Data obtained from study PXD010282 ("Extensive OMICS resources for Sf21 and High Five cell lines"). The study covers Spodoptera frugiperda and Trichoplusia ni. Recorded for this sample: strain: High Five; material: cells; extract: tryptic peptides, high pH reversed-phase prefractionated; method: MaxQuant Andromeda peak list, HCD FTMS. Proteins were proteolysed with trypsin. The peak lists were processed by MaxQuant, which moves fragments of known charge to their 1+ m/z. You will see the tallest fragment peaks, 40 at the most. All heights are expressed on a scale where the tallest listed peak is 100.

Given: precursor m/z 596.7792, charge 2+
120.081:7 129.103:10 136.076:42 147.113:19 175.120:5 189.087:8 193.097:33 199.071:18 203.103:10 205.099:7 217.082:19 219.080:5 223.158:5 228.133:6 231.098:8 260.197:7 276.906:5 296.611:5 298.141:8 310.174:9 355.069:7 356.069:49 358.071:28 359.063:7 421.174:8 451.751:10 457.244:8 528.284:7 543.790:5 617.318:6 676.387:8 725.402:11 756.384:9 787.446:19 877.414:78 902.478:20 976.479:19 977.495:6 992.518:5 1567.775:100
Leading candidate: DTVGYEAFYK
Probability: 0.99
Runners-up: none
Modifications: none
Elemental formula: C56H77N11O18
Monoisotopic mass: 1191.5448 Da
Precursor mass error: -0.8 ppm
Bonds covered: 6 of 9
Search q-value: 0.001
Source protein: Heat shock protein 75 kDa, mitochondrial (LOC113508241, A0A7E5X1F1)
Species: Trichoplusia ni
Neutral mass: 1191.544 Da
Fragment annotation: 120.081 = imm. F, 129.103 = y1-H2O, 136.076 = imm. Y, 147.113 = y1, 189.087 = a2, 199.071 = b2-H2O, 217.082 = b2, 298.141 = b3-H2O, 310.174 = y2, 421.174 = int. GYEA, 457.244 = y3, 528.284 = y4, 877.414 = y7, 976.479 = y8